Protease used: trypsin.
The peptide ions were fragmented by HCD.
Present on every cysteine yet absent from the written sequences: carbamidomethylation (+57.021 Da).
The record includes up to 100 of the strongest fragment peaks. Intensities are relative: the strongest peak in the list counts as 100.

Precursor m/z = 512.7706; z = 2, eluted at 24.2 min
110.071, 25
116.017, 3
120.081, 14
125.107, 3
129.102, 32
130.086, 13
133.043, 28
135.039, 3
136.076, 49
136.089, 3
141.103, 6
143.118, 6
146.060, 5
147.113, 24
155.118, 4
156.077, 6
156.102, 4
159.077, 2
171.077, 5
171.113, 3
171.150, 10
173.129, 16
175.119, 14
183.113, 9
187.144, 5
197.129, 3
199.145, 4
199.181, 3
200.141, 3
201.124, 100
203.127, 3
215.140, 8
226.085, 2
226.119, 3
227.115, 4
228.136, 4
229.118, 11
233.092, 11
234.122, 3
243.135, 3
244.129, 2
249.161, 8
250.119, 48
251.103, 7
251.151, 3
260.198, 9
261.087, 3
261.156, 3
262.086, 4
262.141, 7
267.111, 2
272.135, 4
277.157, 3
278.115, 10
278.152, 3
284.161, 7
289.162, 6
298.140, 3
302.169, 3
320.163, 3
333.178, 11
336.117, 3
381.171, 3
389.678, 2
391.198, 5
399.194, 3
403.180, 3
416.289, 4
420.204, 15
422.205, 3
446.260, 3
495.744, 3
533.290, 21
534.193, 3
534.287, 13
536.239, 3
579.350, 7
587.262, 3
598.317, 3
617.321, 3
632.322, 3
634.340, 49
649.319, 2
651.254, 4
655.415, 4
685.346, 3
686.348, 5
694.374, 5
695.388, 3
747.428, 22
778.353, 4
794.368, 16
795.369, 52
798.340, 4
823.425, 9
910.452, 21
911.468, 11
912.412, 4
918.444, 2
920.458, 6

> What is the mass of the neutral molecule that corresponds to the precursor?
M = (m/z − 1.00728) × 2 = 1023.527 Da.

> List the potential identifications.
NYITSIADK (prob. 0.99)

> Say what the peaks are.
- 129.102: y1-18
- 130.086: y1-17
- 136.076: imm. Y
- 147.113: y1
- 244.129: y2-18
- 250.119: a2
- 261.087: b2-17
- 262.141: y2
- 278.115: b2
- 284.161: ITS-18 internal
- 302.169: ITS internal
- 333.178: y3
- 391.198: b3
- 446.260: y4
- 533.290: y5
- 617.321: y6-17
- 634.340: y6
- 747.428: y7

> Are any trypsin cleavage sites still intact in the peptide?
Zero.

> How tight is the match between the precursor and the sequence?
Taking 512.7691 as the calculated m/z, the error equals +2.9 ppm.

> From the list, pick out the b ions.
b2 and b3.